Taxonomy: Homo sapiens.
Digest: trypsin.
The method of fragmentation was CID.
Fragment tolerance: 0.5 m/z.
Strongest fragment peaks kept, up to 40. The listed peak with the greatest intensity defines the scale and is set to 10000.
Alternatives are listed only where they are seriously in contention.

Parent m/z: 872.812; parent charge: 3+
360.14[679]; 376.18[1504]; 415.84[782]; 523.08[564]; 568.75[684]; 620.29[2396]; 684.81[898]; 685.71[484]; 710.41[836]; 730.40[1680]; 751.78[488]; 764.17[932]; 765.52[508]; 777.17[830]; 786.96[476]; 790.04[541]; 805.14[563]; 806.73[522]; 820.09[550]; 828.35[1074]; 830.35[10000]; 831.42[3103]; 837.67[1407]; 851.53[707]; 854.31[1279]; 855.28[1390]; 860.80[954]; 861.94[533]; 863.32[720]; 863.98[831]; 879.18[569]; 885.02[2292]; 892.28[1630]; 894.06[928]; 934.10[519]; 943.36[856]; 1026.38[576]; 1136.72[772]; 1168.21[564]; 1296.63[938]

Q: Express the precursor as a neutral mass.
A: Multiplying (m/z − 1.00728) by 3 gives a neutral mass of 2615.414 Da.

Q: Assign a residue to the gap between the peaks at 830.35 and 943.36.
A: The gap is 113.01, which matches leucine or isoleucine (L/I), residue mass 113.08.

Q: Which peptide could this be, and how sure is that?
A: (tmt)-ISVTFDPFC(cam)YLTLPLPM(ox)K(tmt)
ID confidence: secure, 99%
Could also be: nothing close

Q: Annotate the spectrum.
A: y1 at 376.18; y5++ at 415.84; y3 at 620.29; b10++ at 730.40; b5 at 777.17; b11++ at 786.96; b12-H2O++ at 828.35; y5 at 830.35; y5 iso1 at 831.42; b12++ at 837.67; y12-NH3++ or y12-H2O++ at 854.31; y12++ at 863.32; b13-H2O++ at 885.02; b6 at 892.28; b13++ at 894.06; y6 at 943.36; y7-H2O at 1026.38; b8 at 1136.72; b9 at 1296.63

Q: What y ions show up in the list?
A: y1, y3, y5, y6 and y12.